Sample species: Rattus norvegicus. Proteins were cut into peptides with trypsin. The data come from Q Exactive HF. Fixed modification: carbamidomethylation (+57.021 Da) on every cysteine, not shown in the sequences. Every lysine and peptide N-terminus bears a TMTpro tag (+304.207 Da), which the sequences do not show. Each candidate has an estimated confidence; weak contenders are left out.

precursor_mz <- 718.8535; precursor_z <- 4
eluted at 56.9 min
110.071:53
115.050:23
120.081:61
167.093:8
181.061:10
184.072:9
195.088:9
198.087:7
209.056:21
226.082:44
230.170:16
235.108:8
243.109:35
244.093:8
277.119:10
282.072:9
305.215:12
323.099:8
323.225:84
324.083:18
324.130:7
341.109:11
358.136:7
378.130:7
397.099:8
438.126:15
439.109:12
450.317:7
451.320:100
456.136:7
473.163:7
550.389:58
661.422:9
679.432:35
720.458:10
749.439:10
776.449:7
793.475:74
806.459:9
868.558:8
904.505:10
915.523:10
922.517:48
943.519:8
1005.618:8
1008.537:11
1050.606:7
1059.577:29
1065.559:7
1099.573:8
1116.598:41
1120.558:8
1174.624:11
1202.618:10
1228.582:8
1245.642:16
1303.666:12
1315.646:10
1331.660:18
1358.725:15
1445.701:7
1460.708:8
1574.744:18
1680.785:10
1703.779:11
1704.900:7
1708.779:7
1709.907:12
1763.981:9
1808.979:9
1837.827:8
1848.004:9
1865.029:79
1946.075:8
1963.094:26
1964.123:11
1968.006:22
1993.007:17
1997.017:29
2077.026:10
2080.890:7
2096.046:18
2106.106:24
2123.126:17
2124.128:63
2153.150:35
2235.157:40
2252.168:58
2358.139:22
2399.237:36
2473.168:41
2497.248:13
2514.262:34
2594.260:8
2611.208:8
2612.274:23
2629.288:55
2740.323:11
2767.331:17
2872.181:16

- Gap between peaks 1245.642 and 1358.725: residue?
  The two peaks differ by 113.083; this matches leucine or isoleucine (L/I), residue mass 113.084.

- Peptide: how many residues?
  19 residues long.

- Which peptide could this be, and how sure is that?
  NQDDFECVTTLEGHENEVK
Confidence in the match: near certain, 99%

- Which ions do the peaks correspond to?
  m/z 451.320: y1
m/z 550.389: y2
m/z 679.432: y3
m/z 793.475: y4
m/z 922.517: y5
m/z 1059.577: y6
m/z 1116.598: y7
m/z 1245.642: y8
m/z 1358.725: y9
m/z 2096.046: y15
m/z 661.422: y3-H2O
m/z 776.449: y4-NH3
m/z 904.505: y5-H2O
m/z 1099.573: y7-NH3
m/z 324.130: internal EGH
m/z 378.130: internal DDF
m/z 110.071: H immonium
m/z 120.081: F immonium
m/z 305.215: tag ion

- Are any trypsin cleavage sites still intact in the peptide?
  No.

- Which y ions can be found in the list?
  y1, y2, y3, y4, y5, y6, y7, y8, y9 and y15.